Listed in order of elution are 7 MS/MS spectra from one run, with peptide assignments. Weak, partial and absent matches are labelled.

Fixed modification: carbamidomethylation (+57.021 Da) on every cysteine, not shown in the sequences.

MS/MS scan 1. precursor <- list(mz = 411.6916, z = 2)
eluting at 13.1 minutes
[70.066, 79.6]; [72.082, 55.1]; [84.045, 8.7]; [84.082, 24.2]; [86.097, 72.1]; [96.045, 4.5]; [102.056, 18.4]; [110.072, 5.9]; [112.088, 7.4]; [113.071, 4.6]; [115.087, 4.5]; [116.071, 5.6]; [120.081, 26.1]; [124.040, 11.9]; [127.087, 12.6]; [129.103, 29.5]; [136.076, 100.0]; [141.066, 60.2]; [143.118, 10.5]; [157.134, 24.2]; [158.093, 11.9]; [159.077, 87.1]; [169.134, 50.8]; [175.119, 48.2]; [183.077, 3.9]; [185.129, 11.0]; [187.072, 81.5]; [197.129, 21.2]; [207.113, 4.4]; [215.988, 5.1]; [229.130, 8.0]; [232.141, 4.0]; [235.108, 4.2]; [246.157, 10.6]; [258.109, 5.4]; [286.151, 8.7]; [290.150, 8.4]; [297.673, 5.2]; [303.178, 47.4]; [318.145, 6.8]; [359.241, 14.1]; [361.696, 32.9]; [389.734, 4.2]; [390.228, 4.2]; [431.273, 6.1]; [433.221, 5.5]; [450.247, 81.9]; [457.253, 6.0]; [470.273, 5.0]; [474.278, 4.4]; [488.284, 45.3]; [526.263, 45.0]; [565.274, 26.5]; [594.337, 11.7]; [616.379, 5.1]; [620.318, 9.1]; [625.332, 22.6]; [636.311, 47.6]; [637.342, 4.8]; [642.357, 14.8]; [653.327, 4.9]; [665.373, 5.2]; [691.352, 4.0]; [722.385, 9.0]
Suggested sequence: GEADFGAR [confident, 98%]
Modifications: none | Intensity explained: 37% | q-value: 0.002 | Residues the ladder does not order: G1-E2
Peak annotations: 84.045 -> imm(E-H2O) | 102.056 -> imm(E) | 112.088 -> imm(R-NH3) | 120.081 -> imm(F) | 158.093 -> y1-NH3 | 159.077 -> a2 | 175.119 -> y1 | 187.072 -> b2 | 229.130 -> y2-NH3 | 246.157 -> y2 | 258.109 -> b3 | 286.151 -> y3-NH3 | 303.178 -> y3 | 433.221 -> y4-NH3 | 450.247 -> y4 | 565.274 -> y5 | 636.311 -> y6

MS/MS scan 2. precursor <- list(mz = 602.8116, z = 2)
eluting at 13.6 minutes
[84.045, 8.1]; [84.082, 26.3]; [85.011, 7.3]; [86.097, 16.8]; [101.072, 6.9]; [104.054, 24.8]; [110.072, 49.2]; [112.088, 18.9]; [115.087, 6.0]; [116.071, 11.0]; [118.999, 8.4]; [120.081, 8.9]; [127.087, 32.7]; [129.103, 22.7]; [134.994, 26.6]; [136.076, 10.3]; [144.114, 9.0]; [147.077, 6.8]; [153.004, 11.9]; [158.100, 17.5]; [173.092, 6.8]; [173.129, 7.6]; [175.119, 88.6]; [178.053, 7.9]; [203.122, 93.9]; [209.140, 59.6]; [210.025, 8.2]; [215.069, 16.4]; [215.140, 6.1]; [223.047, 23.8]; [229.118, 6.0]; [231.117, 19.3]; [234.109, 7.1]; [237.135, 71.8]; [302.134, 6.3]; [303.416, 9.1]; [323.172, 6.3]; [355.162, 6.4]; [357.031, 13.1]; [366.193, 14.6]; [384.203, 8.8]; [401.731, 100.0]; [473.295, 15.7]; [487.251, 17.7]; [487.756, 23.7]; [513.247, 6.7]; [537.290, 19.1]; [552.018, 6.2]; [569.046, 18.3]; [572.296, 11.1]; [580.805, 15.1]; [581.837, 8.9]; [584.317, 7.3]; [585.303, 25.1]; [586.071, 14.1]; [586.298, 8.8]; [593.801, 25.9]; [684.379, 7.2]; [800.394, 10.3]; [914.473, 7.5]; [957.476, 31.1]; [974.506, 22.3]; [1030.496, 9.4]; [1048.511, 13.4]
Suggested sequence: MVGDTVEAARR [likely, 75%]
Peak annotations: 84.045 -> imm(E-H2O) | 104.054 -> imm(M) | 112.088 -> imm(R-NH3) | 175.119 -> y1 | 203.122 -> a2 | 229.118 -> internal VE | 231.117 -> b2 | 401.731 -> y7^2 | 473.295 -> y4 | 487.756 -> y9^2 | 537.290 -> y10^2 | 593.801 -> p-H2O^2 | 684.379 -> y6-NH3 | 957.476 -> y9-NH3 | 974.506 -> y9 | 1030.496 -> b10

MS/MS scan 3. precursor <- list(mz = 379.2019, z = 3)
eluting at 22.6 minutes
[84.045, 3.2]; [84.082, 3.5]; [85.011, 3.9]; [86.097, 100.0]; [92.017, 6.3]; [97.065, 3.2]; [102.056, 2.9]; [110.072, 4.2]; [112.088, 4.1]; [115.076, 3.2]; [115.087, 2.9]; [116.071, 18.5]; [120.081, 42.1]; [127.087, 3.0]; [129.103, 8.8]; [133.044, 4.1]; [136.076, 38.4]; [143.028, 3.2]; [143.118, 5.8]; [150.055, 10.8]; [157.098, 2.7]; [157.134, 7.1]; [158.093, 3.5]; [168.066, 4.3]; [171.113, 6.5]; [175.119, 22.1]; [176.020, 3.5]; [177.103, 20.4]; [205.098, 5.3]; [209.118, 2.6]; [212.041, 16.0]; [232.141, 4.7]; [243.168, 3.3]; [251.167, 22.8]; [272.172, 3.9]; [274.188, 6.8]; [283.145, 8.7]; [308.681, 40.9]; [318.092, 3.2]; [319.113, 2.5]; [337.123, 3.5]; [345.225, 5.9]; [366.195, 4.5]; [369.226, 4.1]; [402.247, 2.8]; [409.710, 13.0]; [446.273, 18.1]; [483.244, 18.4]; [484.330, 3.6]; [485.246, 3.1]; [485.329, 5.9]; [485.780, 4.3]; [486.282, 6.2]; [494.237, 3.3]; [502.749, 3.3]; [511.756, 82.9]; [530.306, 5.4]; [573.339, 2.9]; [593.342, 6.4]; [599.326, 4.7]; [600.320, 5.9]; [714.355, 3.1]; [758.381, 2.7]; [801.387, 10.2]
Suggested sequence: LGFSDDRIGR [confident, 99%]
Modifications: none | Intensity explained: 62% | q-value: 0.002 | Residues the ladder does not order: none
Peak annotations: 86.097 -> imm(L/I) | 112.088 -> imm(R-NH3) | 120.081 -> imm(F) | 143.118 -> a2 | 158.093 -> y1-NH3 | 171.113 -> b2 | 175.119 -> y1 | 177.103 -> internal GF-CO | 205.098 -> internal GF | 232.141 -> y2 | 251.167 -> y4^2 | 308.681 -> y5^2 | 318.092 -> internal SDD | 345.225 -> y3 | 366.195 -> y6^2 | 409.710 -> y7^2 | 483.244 -> y8^2 | 502.749 -> y9-H2O^2 | 511.756 -> y9^2 | 599.326 -> y5-NH3 | 714.355 -> y6-NH3 | 801.387 -> y7-NH3

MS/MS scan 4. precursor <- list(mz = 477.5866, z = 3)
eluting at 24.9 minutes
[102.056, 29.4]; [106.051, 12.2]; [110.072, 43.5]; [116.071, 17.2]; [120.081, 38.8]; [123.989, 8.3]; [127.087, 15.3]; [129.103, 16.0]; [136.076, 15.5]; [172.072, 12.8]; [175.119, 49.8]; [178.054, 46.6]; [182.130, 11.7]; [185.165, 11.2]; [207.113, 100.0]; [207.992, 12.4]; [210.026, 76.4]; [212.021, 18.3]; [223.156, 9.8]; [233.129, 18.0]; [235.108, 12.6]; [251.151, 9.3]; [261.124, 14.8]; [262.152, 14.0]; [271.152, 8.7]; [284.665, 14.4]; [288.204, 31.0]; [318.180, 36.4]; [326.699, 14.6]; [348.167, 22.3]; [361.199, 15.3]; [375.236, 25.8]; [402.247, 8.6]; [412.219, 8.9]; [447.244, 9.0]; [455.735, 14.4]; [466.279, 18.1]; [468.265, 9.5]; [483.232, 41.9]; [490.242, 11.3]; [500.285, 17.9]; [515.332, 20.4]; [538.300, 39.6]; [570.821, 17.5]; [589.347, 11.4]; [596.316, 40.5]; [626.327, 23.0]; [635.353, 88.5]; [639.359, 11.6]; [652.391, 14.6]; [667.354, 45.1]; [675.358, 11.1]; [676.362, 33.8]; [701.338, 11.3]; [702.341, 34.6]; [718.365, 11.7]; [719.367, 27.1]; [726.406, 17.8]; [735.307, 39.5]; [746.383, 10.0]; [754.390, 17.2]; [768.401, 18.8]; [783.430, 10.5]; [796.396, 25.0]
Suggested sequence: GGRPDLAEPYLSR [confident, 99%]
Modifications: none | Intensity explained: 33% | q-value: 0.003 | Residues the ladder does not order: G1-R3, P4-D5
Peak annotations: 102.056 -> imm(E) | 136.076 -> imm(Y) | 175.119 -> y1 | 262.152 -> y2 | 271.152 -> b3 | 318.180 -> y5^2 | 375.236 -> y3 | 483.232 -> b5 | 538.300 -> y4 | 596.316 -> b6 | 635.353 -> y5 | 639.359 -> a7 | 667.354 -> b7 | 746.383 -> y6-H2O | 768.401 -> a8 | 796.396 -> b8

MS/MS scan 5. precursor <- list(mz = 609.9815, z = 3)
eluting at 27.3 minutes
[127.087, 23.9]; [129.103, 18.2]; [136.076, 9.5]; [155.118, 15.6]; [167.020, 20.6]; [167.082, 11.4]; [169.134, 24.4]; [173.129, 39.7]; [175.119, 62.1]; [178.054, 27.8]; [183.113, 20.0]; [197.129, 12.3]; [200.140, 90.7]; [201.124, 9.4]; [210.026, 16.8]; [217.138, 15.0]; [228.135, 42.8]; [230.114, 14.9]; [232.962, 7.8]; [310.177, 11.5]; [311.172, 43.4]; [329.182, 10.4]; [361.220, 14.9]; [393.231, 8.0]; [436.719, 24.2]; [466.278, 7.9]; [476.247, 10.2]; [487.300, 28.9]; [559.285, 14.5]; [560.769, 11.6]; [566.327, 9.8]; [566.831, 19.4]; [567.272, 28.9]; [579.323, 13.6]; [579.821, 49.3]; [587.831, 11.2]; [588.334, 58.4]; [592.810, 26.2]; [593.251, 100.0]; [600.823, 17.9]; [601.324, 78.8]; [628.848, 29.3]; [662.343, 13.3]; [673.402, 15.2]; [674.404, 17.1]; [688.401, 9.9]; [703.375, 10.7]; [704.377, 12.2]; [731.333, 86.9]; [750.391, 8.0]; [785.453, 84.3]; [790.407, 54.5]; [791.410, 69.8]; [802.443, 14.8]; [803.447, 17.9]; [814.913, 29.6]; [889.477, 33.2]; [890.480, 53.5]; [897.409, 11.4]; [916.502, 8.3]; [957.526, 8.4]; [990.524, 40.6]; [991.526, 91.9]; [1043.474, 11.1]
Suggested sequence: RSSLDGDPSQPVLDVSR [probable, 90%]
Modifications: none | Intensity explained: 18% | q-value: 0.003 | Residues the ladder does not order: R1-D5, G6-D7, P8-Q10, V12-L13, V15-S16
Peak annotations: 175.119 -> y1 | 230.114 -> y4-NH3^2 | 361.220 -> y3 | 393.231 -> y7^2 | 476.247 -> y4 | 559.285 -> b5 | 688.401 -> y6 | 731.333 -> b7 | 785.453 -> y7 | 897.409 -> b9-H2O | 1043.474 -> b10

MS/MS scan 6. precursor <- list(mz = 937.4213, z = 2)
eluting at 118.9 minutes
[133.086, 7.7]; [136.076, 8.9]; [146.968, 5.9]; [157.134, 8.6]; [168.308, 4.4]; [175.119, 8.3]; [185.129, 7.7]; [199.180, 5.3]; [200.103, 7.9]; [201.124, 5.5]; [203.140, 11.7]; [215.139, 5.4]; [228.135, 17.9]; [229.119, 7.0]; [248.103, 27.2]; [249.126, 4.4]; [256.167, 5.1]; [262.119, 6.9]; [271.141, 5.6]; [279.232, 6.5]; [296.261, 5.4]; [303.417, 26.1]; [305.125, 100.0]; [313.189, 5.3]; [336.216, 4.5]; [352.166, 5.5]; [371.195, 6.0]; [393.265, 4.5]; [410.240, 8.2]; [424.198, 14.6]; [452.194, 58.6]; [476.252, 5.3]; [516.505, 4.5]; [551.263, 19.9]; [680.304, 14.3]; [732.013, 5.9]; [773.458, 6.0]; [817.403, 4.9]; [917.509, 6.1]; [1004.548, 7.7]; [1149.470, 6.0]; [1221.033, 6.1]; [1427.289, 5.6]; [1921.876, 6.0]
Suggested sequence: no peptide assigned

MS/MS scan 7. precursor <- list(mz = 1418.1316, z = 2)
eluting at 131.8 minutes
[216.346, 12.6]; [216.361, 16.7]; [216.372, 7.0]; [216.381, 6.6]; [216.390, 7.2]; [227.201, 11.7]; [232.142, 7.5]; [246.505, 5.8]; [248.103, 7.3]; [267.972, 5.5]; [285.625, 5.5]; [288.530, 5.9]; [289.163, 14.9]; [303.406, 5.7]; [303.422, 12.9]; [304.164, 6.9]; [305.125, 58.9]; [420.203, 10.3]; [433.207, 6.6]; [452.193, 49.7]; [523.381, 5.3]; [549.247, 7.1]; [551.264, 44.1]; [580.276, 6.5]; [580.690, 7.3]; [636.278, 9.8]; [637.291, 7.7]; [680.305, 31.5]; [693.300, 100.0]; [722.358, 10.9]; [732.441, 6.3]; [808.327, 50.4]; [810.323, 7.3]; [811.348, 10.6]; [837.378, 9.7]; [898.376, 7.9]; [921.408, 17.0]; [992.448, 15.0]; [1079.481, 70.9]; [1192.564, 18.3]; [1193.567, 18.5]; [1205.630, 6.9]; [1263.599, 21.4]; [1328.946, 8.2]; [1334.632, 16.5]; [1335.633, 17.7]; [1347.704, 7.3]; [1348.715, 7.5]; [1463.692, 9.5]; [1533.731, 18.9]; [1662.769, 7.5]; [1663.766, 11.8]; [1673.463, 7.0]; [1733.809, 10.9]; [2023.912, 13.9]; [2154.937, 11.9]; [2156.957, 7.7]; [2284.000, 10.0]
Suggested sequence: no confident match

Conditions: Sample origin: Candidatus Nitrospira inopinata. The proteins had been digested by trypsin. Instrument used: Q Exactive HF. Fragmentation used: HCD.